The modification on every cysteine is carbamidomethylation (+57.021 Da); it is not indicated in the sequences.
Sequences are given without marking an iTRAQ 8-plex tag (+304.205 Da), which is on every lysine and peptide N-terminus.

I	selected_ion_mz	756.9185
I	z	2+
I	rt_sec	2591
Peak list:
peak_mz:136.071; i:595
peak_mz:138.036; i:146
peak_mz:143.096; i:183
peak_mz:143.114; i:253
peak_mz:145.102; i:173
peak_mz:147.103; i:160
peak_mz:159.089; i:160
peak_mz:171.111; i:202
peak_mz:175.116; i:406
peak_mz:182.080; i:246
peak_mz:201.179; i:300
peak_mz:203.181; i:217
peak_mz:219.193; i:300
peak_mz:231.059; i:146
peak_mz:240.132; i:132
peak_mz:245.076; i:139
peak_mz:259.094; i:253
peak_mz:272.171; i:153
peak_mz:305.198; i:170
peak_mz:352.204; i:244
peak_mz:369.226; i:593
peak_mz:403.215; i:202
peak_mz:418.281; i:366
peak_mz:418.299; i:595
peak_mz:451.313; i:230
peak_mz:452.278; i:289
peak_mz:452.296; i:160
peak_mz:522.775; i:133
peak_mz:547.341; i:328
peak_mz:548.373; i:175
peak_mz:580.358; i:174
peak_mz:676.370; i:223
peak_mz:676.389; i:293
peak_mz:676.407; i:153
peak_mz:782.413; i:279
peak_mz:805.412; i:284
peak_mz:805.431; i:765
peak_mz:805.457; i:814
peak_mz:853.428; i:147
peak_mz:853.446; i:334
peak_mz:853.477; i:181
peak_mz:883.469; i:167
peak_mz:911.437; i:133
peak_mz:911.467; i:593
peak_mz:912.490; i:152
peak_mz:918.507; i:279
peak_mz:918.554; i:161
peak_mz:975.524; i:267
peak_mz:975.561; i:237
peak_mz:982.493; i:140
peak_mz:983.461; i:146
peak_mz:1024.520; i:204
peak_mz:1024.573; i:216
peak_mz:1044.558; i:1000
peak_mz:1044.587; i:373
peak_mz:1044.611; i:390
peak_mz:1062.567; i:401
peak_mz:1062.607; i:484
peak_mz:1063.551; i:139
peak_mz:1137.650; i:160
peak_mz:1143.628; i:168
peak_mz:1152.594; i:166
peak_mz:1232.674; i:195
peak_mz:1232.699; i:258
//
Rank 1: IEEELGSVAVY (0.99)
Modifications: only the fixed ones; Calculated mass: 1511.8026 Da; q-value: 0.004; Neutral mass: 1511.822 Da; Cleavage: one end was not made by the enzyme
Matched peaks:
y1	182.080
b1	418.299
b2	547.341
b3	676.389
b4	805.431
b5	918.507
b6	975.524
b7-H2O	1044.558
b7	1062.567
b8-H2O	1143.628
b9	1232.674

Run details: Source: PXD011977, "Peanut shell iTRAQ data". Source species: Arachis hypogaea. Proteomic identification and quantitation of peanut shells under different treatment conditions. Samples were iTRAQ-labelled, pooled into two multiplexed sets, and each set was separated into high-pH reversed-phase fractions analysed by LC-MS/MS. Recorded for this sample: run type: fraction series; material: shell; extract: high-pH reversed-phase peptide fraction; itraq channels: mixed treatment conditions. The proteins had been digested by trypsin. Instrument | TripleTOF 5600.